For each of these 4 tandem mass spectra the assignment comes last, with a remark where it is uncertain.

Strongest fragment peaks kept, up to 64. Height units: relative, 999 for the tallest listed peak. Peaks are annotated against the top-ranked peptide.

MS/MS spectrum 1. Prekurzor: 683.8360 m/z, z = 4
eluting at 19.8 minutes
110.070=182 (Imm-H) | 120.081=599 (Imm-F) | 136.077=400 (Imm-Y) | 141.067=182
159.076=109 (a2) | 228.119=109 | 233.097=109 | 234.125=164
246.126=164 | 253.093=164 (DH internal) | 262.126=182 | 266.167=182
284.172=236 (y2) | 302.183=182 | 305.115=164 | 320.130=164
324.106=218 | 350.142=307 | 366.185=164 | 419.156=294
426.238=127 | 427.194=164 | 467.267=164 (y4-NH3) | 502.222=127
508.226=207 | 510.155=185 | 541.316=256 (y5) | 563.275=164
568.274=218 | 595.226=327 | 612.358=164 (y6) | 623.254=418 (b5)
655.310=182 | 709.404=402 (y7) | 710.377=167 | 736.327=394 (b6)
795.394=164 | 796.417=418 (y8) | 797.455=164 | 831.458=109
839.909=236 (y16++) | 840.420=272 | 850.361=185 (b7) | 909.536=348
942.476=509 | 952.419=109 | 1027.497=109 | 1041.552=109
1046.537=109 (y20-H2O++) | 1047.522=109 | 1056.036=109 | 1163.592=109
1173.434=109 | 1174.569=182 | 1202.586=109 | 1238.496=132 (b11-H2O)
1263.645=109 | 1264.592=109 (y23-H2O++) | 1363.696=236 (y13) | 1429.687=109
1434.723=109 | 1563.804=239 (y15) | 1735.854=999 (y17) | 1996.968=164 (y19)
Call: DAYC(+57.02)LLNFGDSITTDHISPAGSIHK
Estimated probability: 0.90
Theoretical neutral mass: 2731.2912 Da; Precursor mass error: +8.7 ppm; Matched intensity: 46%; Order not shown by the fragments: D1-L5, S11-I12, T13-I17, G21-I23, H24-K25

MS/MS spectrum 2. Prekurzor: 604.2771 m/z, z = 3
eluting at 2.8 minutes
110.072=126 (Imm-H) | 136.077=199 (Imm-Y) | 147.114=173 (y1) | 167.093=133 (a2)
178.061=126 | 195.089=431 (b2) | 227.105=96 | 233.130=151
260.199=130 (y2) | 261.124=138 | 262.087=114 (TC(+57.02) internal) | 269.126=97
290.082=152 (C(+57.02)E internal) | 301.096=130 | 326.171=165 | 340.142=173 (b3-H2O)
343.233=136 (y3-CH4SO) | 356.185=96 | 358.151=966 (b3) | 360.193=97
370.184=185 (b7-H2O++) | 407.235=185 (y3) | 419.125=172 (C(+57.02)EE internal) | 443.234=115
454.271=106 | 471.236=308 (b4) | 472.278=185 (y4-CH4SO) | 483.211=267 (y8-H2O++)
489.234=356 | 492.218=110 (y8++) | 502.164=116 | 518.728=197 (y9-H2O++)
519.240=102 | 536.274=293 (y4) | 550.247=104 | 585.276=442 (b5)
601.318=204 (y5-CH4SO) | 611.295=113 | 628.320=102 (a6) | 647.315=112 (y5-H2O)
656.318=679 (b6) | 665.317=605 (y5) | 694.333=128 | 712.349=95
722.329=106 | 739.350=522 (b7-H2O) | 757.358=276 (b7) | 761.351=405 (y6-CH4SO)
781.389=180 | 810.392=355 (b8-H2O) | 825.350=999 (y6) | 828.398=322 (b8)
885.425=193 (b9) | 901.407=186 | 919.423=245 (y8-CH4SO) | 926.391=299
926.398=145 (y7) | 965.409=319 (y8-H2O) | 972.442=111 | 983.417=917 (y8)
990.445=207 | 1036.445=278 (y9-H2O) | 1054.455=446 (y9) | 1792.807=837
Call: GHYLNATAGTC(+57.02)EEM(+15.99)IK
Estimated probability: 0.50
Close rivals: GHYLNATAGTC(+57.02)EEM(+15.99)LK (prob. 0.50)
Leucine and isoleucine cannot be told apart here.

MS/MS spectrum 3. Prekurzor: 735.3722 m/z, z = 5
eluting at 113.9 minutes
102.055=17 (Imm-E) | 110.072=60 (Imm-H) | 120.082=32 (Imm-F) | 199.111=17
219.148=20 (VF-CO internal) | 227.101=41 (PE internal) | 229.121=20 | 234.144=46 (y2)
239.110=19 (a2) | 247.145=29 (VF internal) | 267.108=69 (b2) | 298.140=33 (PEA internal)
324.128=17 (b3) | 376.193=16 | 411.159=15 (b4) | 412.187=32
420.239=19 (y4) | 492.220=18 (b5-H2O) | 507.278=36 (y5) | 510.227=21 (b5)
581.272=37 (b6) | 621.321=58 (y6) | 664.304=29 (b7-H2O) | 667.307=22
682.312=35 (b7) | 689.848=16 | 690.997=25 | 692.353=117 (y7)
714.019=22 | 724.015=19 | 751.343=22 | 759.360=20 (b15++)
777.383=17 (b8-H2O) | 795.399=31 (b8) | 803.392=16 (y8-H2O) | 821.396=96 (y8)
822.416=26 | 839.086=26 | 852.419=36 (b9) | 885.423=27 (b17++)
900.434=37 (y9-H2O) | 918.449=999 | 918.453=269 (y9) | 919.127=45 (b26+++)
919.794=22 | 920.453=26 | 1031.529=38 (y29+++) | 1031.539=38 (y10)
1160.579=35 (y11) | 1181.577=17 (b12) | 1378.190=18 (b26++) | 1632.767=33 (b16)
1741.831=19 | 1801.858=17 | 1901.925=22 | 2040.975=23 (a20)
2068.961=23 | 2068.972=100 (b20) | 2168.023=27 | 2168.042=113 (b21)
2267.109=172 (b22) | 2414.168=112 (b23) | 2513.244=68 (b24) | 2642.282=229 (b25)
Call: HEGSVATIGITDHAQDHLGEVVFVELPEANSSVSK
Estimated probability: 0.99
Theoretical neutral mass: 3671.8067 Da; Precursor mass error: +4.9 ppm; Matched intensity: 62%; Order not shown by the fragments: H1-E2, I10-D12, H13-Q15, L18-E20, S32-V33, S34-K35

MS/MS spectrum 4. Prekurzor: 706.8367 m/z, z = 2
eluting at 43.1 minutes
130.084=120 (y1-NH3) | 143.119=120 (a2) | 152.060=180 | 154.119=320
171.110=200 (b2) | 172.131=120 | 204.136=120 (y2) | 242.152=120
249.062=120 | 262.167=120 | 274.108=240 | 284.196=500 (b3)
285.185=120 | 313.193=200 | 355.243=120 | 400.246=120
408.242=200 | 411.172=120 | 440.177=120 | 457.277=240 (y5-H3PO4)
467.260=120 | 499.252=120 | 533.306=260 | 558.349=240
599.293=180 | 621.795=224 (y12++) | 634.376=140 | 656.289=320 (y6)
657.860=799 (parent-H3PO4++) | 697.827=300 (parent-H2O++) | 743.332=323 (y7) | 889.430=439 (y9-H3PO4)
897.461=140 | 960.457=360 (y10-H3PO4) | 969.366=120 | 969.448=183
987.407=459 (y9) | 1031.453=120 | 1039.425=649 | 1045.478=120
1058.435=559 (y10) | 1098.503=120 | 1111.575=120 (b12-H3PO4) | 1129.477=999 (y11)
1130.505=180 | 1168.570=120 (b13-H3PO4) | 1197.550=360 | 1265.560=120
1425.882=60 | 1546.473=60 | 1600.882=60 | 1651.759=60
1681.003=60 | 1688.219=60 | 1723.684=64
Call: GILAADESTGT(+79.97)IGK
Estimated probability: 0.85
Close rivals: GILAADES(+79.97)TGTIGK (prob. 0.05); GILAADEST(+79.97)GTIGK (prob. 0.05)
The peaks do not settle the modification site.
Theoretical neutral mass: 1411.6596 Da; Precursor mass error: -0.5 ppm; Matched intensity: 52%; Order not shown by the fragments: G1-I2, D6-E7, T9-I12, G13-K14

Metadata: Sample from Arabidopsis thaliana. Phosphopeptide-enriched protein digests from Arabidopsis plants analysed by LC-MS/MS on a TripleTOF 5600. The protease used was trypsin. The instrument in this experiment was TripleTOF 5600.